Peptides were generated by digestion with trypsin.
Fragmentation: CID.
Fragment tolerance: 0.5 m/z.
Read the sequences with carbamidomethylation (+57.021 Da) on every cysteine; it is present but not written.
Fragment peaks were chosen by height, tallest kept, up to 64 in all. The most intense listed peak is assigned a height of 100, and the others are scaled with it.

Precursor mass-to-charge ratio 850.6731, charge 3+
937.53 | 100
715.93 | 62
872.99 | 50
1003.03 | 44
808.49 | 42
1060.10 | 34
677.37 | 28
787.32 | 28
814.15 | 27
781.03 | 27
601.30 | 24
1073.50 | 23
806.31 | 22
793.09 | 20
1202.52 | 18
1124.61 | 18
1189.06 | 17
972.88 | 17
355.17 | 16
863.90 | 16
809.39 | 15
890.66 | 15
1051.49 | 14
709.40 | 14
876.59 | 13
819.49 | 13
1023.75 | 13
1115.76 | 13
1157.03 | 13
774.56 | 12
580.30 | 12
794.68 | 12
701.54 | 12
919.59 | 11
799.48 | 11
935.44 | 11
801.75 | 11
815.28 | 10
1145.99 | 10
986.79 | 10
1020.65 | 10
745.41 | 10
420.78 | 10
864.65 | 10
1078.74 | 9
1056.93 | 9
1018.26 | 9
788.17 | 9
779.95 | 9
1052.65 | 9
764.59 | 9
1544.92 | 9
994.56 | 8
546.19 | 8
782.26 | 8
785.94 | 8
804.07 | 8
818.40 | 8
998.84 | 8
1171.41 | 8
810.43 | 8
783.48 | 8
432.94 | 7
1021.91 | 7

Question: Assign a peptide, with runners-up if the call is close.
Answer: [Acetyl]-MEENMEEGQTQKGCFECCIK
Estimated probability: 99%

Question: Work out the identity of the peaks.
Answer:
y15 2+ 937.53
y11 2+ 715.93
y14 2+ 872.99
y16 2+ 1003.03
y13 2+ 808.49
y17 2+ 1060.10
b5 677.37
y9 2+ 601.30
y8 1073.50
b6 806.31
b19 2+ 1202.52
y18 2+ 1124.61
y19 2+ 1189.06
y5 709.40
y4 580.30
b7 935.44
b18 2+ 1145.99
b17-H2O 2+ 1056.93
y12 2+ 779.95
b4 546.19

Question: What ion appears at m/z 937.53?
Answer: m/z 937.53 represents y15 2+, namely the last 15 residues (EEGQTQKGCFECCIK), charge 2+.

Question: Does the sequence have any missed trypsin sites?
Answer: 1 altogether: after K12.

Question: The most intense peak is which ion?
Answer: You are looking at y15 2+ at m/z 937.53, which corresponds to the last 15 residues (EEGQTQKGCFECCIK), charge 2+.

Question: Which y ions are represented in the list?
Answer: y4, y5, y8, y9, y11, y12, y13, y14, y15, y16, y17, y18 and y19.